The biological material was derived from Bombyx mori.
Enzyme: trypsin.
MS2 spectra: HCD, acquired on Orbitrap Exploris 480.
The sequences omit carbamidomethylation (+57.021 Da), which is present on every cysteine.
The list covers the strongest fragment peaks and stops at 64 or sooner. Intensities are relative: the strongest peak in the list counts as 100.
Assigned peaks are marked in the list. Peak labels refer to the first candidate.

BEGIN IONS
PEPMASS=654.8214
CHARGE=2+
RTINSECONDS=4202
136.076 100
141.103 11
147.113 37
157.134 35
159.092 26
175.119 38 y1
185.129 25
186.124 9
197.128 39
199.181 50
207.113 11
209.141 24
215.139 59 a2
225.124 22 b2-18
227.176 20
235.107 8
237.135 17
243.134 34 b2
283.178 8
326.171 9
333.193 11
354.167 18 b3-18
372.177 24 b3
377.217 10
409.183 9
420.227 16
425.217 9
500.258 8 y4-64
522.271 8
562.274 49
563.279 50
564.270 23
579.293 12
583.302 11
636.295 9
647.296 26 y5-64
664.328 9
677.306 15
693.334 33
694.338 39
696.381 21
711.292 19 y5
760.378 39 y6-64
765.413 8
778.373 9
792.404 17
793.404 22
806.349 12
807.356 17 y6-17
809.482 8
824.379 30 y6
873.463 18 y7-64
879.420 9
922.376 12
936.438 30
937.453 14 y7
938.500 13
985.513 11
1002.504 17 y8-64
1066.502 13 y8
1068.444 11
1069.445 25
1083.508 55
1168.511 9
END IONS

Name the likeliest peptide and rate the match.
{"ELEILM(ox)M(ox)QNR": "99%"}
Looks chimeric with: HVGDLGNVVFDENHYSR (3+), giving b2 at 237.135, b4 at 409.183, y3 at 425.217, b5 at 522.271, y4 at 562.274, b6 at 579.293, b7 at 693.334, b8 at 792.404